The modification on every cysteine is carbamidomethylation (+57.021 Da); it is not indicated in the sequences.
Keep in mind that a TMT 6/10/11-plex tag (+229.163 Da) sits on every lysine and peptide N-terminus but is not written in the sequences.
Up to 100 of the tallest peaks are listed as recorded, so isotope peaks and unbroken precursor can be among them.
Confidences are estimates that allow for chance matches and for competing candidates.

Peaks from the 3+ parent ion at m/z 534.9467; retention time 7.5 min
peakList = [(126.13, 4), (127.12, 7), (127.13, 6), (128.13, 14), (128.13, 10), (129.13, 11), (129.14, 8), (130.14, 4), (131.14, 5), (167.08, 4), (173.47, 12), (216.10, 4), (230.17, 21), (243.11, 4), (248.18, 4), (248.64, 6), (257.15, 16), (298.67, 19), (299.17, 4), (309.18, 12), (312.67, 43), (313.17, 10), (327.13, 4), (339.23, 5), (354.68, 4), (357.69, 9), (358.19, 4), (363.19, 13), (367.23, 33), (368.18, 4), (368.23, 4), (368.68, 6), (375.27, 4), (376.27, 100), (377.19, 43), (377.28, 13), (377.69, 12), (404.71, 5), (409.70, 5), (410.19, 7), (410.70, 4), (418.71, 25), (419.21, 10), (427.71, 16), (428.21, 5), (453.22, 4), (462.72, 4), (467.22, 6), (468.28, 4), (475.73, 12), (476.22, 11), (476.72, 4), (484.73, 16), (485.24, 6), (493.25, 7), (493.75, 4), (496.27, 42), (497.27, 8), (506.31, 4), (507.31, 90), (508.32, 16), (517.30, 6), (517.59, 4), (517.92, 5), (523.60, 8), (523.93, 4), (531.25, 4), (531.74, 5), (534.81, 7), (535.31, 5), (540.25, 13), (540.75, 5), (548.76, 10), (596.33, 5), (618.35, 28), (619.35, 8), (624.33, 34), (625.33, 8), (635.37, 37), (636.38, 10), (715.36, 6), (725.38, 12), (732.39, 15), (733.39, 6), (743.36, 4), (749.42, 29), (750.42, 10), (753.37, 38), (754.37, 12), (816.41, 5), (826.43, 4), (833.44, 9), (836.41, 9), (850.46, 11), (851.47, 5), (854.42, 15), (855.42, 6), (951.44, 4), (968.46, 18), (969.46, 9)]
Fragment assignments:
* 376.27 = y1 +K
* 507.31 = y2 +M
* 635.37 = y3 +Q
* 749.42 = y4 +N
* 850.46 = y5 +T
* 367.23 = b1 +H
* 496.27 = b2 +E
* 248.64 = b2²⁺
* 624.33 = b3 +Q
* 312.67 = b3²⁺
* 753.37 = b4 +E
* 377.19 = b4²⁺
* 854.42 = b5 +T
* 427.71 = b5²⁺
* 968.46 = b6 +N
* 484.73 = b6²⁺
* 548.76 = b7²⁺ +Q
* 618.35 = y3-NH3
* 732.39 = y4-NH3
* 833.44 = y5-NH3
* 368.18 = b4-H2O²⁺
* 368.68 = b4-NH3²⁺
* 836.41 = b5-H2O
* 418.71 = b5-H2O²⁺
* 951.44 = b6-NH3
* 475.73 = b6-H2O²⁺
* 476.22 = b6-NH3²⁺
* 540.25 = b7-NH3²⁺
* 339.23 = a1
* 468.28 = a2
* 596.33 = a3
* 725.38 = a4
* 826.43 = a5
* 216.10 = int TN
* 243.11 = int NQ
* 230.17 = cleaved tag
* 126.13 = tag reporter
* 127.12 = tag reporter
* 127.13 = tag reporter
* 128.13 = tag reporter
* 128.13 = tag reporter
* 129.13 = tag reporter
* 129.14 = tag reporter
* 130.14 = tag reporter
* 131.14 = tag reporter
* 313.17 = b3²⁺ 13C
* 368.23 = b1 13C
* 377.28 = y1 13C
* 377.69 = b4²⁺ 13C
* 419.21 = b5-H2O²⁺ 13C
* 428.21 = b5²⁺ 13C
* 476.72 = b6-NH3²⁺ 13C
* 485.24 = b6²⁺ 13C
* 497.27 = b2 13C
* 508.32 = y2 13C
* 540.75 = b7-NH3²⁺ 13C
* 619.35 = y3-NH3 13C
* 625.33 = b3 13C
* 636.38 = y3 13C
* 733.39 = y4-NH3 13C
* 750.42 = y4 13C
* 754.37 = b4 13C
* 851.47 = y5 13C
* 855.42 = b5 13C
* 969.46 = b6 13C
Peptide matches:
- HEQETNQMK [near certain]
Modified residues: only the fixed ones
Molecular formula: C61[13C]8H113N17[15N]2O22S
Bond coverage: 8 of 8
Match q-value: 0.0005
Order not fixed by the main ion series: none

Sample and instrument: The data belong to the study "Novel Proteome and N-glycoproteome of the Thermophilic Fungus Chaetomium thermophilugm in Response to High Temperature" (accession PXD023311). The analysed material came from Thermochaetoides thermophila. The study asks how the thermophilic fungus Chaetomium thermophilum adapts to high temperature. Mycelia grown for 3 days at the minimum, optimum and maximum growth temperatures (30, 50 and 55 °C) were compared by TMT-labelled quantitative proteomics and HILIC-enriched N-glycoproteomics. Experimental condition: strain: CGMCC 3.17990; material: mycelium; medium: CCM medium; time: 3 days growth; temperature: 30, 50 and 55 °C mixed in one TMT set; fraction: 5. Digestion protease: trypsin. The instrument in this experiment was Q Exactive Plus; ions were fragmented by HCD.